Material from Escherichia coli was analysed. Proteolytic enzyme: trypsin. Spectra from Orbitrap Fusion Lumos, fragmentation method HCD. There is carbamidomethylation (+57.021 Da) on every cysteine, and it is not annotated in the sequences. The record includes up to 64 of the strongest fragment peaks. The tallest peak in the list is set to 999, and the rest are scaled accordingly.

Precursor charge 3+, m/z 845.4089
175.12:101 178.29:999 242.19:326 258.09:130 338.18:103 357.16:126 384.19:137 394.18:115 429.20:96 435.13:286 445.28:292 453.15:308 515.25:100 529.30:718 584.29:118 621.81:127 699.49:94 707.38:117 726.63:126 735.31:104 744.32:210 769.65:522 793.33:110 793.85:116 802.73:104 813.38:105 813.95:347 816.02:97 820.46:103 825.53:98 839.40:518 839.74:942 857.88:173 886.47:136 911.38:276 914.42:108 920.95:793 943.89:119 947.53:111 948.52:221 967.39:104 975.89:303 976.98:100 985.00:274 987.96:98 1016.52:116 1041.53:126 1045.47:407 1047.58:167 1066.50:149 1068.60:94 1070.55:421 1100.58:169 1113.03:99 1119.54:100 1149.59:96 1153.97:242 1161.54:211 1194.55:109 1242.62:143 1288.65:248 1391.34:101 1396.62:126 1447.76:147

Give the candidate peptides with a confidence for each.
EYCIKPMNCPGHVQIFN(+0.98)QGLK [near certain]

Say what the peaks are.
242.19: y2-H2O
258.09: int. CP
435.13: b3-H2O
445.28: y4
453.15: b3
707.38: y6
735.31: b12-H2O 2+
744.32: b12 2+
793.85: b13 2+
820.46: y7
839.40: parent-H2O 3+
839.74: parent-NH3 3+
857.88: b14 2+
914.42: b15 2+
920.95: y16 2+
948.52: y8
985.00: y17 2+
987.96: b16 2+
1041.53: y18 2+
1045.47: b17 2+
1047.58: y9
1113.03: y19-NH3 2+
1194.55: b20 2+

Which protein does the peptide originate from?
Threonine--tRNA ligase (thrS, Q8XE27), residues 326 to 346.